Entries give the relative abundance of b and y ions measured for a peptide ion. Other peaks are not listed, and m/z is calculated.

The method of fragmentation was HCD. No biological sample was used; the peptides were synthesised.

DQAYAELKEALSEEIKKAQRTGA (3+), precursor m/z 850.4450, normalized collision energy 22
244.093	924	b2
315.130	776	b3
366.212	117	y7^2
478.193	427	b4
486.801	196	y9^2
532.284	163	y5
549.230	172	b5
551.322	221	y10^2
603.321	473	y6
678.273	260	b6
731.416	411	y7
815.942	508	y15^2
859.511	196	y8
879.989	324	y16^2
936.531	591	y17^2
974.007	357	b17^2
1001.052	434	y18^2
1036.571	999	y19^2
1118.103	513	y20^2
1153.621	404	y21^2

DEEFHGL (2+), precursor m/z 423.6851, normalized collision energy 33
132.102	103	y1
189.123	99	y2
237.129	6	y4^2
245.077	490	b2
301.650	5	y5^2
326.182	999	y3
329.627	4	b5^2
358.138	4	b6^2
374.119	31	b3
473.251	339	y4
602.293	321	y5
658.247	4	b5
715.268	3	b6
731.336	26	y6

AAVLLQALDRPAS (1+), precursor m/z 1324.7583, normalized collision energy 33
242.150	179	b3
274.140	78	y3
355.234	280	b4
430.241	999	y4
468.318	136	b5
596.377	132	b6
667.414	129	b7
1051.626	342	b10
1219.716	115	b12

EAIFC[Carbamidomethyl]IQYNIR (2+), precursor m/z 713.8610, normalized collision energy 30
175.119	156	y1
201.087	746	b2
288.203	85	y2
314.171	366	b3
402.246	178	y3
461.239	60	b4
483.745	81	y7^2
557.279	109	y8^2
565.309	382	y4
621.270	44	b5
693.368	826	y5
806.452	705	y6
966.483	999	y7
1113.551	973	y8
1226.635	93	y9

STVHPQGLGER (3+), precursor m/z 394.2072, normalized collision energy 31
175.119	121	y1
181.095	4	y3^2
189.087	76	b2
304.162	15	y2
361.183	231	y3
378.704	149	y7^2
425.214	34	b4
439.230	5	b9^2
447.233	125	y8^2
474.267	48	y4
496.767	17	y9^2
531.289	259	y5
547.291	28	y10^2
659.347	130	y6
707.347	32	b7
756.400	999	y7
893.459	25	y8

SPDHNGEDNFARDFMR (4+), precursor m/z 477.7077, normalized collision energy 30
175.119	172	y1
185.092	102	b2
219.093	13	b4^2
276.114	46	b5^2
300.119	14	b3
304.625	44	b6^2
306.159	46	y2
362.682	48	y5^2
369.146	19	b7^2
398.200	411	y6^2
437.178	51	b4
453.228	196	y3
471.734	459	y7^2
528.756	797	y8^2
534.890	17	b14^3
536.904	421	y13^3
551.221	25	b5
568.255	76	y4
575.246	482	y14^3
578.571	85	b15^3
586.269	999	y9^2
607.597	693	y15^3
650.791	226	y10^2
670.784	60	b12^2
679.301	506	y11^2
728.298	107	b13^2
736.323	562	y12^2
804.852	134	y13^2
862.366	94	y14^2

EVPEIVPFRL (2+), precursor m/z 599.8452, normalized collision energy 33
132.102	3	y1
229.118	71	b2
288.203	13	y2
316.200	3	y5^2
326.171	23	b3
435.271	18	y3
437.263	2	y7^2
455.214	9	b4
485.790	611	y8^2
532.324	999	y4
535.324	5	y9^2
568.298	13	b5
631.393	509	y5
667.366	2	b6
744.477	619	y6
873.519	288	y7
970.572	378	y8

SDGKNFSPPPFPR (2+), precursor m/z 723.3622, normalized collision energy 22
272.172	73	y2
388.183	106	b4
502.226	107	b5
593.822	33	y10^2
613.346	119	y5
622.333	900	y11^2
649.294	267	b6
679.846	22	y12^2
710.398	999	y6
736.326	516	b7
797.430	372	y7
833.379	71	b8
930.432	24	b9
944.499	186	y8
1058.542	343	y9
1174.553	85	b11

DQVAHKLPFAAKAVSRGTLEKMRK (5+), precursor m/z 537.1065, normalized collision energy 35
147.113	205	y1
244.093	612	b2
281.678	47	y4^2
343.161	100	b3
434.254	151	y3
459.266	99	y12^3
501.964	249	y13^3
518.782	42	b9^2
525.643	135	y14^3
549.323	453	y15^3
551.257	65	b5
562.349	92	y4
598.345	321	y16^3
603.343	162	y10^2
630.696	844	y17^3
652.877	313	y11^2
653.867	89	b12^2
668.391	200	y18^3
679.352	204	b6
688.396	999	y12^2
689.385	301	b13^2
711.089	75	y19^3
752.443	426	y13^2
787.962	297	y14^2
792.436	115	b7
823.480	405	y15^2
897.014	188	y16^2
945.541	149	y17^2

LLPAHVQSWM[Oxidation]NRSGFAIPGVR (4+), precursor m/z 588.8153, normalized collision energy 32
175.119	113	y1
214.634	124	y4^2
227.175	219	b2
271.176	14	y5^2
324.228	20	b3
331.209	39	y3
428.262	428	y4
530.307	14	y10^2
541.346	16	y5
587.328	49	y11^2
612.383	19	y6
647.324	49	b11^2
653.332	502	y17^3
660.846	39	y12^2
677.011	133	y18^3
709.362	999	y19^3
725.375	19	b12^2
747.057	65	y20^3
753.885	51	y13^2
768.891	14	b13^2
797.401	175	y14^2
816.473	14	y8
861.431	336	y15^2
870.936	27	b15^2
906.454	76	b16^2
910.965	248	y16^2
979.494	57	y17^2
1011.523	27	b18^2
1015.013	14	y18^2

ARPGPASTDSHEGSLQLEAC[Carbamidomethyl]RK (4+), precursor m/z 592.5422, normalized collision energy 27
147.113	92	y1
228.146	107	b2
267.644	143	y4^2
319.174	94	b7^2
332.166	91	y5^2
388.708	196	y6^2
452.737	74	y7^2
463.245	148	y3
476.574	201	y12^3
505.584	594	y13^3
534.282	450	y4
539.257	117	b11^2
543.927	74	y14^3
550.310	83	b6
577.609	67	y15^3
581.306	437	y10^2
603.779	319	b12^2
606.620	68	y16^3
632.289	102	b13^2
637.342	124	b7
645.827	315	y11^2
663.324	707	y5
675.805	540	b14^2
714.008	180	y20^3
714.357	456	y12^2
732.347	562	b15^2
738.389	94	b8
741.019	135	b21^3
757.873	164	y13^2
776.408	512	y6
796.377	999	b16^2
815.386	159	y14^2
852.919	274	b17^2
853.416	569	b9
909.426	97	y16^2
917.440	99	b18^2
940.448	70	b10

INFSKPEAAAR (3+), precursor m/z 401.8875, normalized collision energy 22
159.100	3	y3^2
175.119	10	y1
194.619	3	y4^2
228.134	152	b2
246.156	9	y2
307.666	46	y6^2
317.193	20	y3
371.714	84	y7^2
375.203	10	b3
388.230	35	y4
408.716	1	b7^2
415.230	138	y8^2
462.235	2	b4
479.753	23	b9^2
488.764	762	y9^2
517.273	15	y5
545.786	999	y10^2
614.326	383	y6
742.421	21	y7
829.453	32	y8